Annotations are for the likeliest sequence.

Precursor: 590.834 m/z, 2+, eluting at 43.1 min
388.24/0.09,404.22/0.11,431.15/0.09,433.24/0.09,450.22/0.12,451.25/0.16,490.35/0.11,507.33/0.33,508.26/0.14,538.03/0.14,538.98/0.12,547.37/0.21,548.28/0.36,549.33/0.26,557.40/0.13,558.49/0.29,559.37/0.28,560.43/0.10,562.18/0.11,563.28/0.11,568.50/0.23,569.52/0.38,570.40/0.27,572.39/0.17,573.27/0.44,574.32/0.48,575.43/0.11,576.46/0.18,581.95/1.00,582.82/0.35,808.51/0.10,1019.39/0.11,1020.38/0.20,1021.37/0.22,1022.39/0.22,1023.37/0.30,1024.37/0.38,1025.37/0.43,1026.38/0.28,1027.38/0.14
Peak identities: 433.24 y4-NH3; 450.22 y4; 490.35 b2; 581.95 parent-H2O++
Plausible peptides:
* (+304.21)-ANLQSTSR: high
Mods: a TMTpro tag on the N-terminus
Calculated mass: 1179.6532 Da
Share of listed intensity explained: 14%
Bond coverage: 2 of 7
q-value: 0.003
Species: Homo sapiens
Neutral mass: 1179.653 Da
Order not shown by the fragments: A1-N2, L3-Q4, S5-R8

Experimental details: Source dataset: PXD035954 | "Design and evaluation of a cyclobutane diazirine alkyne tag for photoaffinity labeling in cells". Material from Homo sapiens was analysed. The digest was prepared with trypsin. Tandem mass spectra were obtained on Orbitrap Fusion Lumos by means of CID fragmentation. Fragment masses are of low resolution, good to about 0.5 m/z.